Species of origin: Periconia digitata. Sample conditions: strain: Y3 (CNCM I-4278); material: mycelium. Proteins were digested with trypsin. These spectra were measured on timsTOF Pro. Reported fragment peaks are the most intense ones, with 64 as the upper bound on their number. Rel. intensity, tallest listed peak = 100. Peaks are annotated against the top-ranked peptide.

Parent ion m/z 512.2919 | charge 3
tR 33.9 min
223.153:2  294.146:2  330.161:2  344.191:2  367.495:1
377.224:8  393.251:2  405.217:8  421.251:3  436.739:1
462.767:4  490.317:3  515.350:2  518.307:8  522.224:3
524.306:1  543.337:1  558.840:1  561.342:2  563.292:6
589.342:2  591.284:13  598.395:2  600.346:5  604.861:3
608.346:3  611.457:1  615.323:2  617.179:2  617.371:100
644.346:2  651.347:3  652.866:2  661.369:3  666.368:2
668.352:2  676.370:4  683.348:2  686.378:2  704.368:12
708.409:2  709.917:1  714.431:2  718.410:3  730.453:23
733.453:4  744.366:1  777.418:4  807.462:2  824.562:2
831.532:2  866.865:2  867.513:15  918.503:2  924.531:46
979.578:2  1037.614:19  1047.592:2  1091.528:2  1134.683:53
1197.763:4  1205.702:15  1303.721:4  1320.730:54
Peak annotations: y(5) 617.37 | y(12) 1320.73 | y(8) 924.53 | y(6) 730.45 | y(9) 1037.61 | y(11) 1205.70 | y(7) 867.51 | PLGH internal 405.22 | y(5)-NH3 600.35 | y(8)²⁺ 462.77 | y(3) 421.25 | PVF internal 344.19 | y(13)-H2O²⁺ 708.41 | b(3) 330.16 | b(7) 668.35 | b(9) 918.50
Putative peptide: TLDAPLGHIPVFVR
Probability: 99%
Lower-ranked matches: none found
Modifications: none
Mass error: -8.4 ppm
Bond coverage: 8 of 13
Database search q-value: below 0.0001
From protein: alpha-glucosidase (PDIGIT_LOCUS1610, A0A9W4U4C5)
Residues: 912-925
Order not shown by the fragments: T1-L2, A4-P5, P10-V11, F12-R14